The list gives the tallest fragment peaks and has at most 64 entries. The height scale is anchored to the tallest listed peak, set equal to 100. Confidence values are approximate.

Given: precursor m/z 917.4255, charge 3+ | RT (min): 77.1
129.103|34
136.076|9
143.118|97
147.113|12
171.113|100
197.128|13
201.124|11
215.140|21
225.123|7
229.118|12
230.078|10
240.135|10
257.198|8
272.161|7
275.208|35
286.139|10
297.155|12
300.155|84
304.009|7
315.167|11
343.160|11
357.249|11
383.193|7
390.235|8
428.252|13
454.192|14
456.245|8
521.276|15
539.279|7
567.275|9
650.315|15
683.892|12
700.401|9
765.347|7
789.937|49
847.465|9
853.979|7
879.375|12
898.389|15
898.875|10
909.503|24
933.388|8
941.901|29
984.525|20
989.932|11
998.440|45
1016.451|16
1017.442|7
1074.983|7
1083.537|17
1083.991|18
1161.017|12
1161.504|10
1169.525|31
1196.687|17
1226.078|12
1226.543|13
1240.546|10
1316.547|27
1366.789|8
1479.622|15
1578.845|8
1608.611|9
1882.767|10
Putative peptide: AVEIGDGILSSTQYGNEHNDEMDKK
Assignment confidence: confident, 99%
Lower-ranked matches: none
Chemical formula: C114H180N32O45S
Calculated monoisotopic mass: 2749.2501 Da
Bond coverage: 16 of 24
Organism: Helicobacter cinaedi
Neutral mass: 2749.255 Da
Assigned peaks: b2 171.113, a2 143.118, b3 300.155, y17++ 998.440, y2 275.208, y1-H2O 129.103, y21++ 1169.525, y16++ 941.901, y11 1316.547, y8 1016.451, y4 521.276, y15++ 898.389, y5 650.315, y12 1479.622, y22++ 1226.078, y1 147.113, y21-NH3++ 1161.017, y7 879.375, VE internal 229.118, LS internal 201.124, IGDG internal 343.160, y17-NH3++ 989.932, ND internal 230.078, y16 1882.767, IGD internal 286.139, imm Y 136.076, b6-H2O 567.275, y3 390.235, y16-NH3++ 933.388, y2-H2O 257.198, y6 765.347, a3 272.161, y19-NH3++ 1074.983

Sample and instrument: The sample originates from Helicobacter cinaedi CCUG 18818 = ATCC BAA-847. Proteolysis: trypsin. The experiment used Q Exactive HF as its mass spectrometer.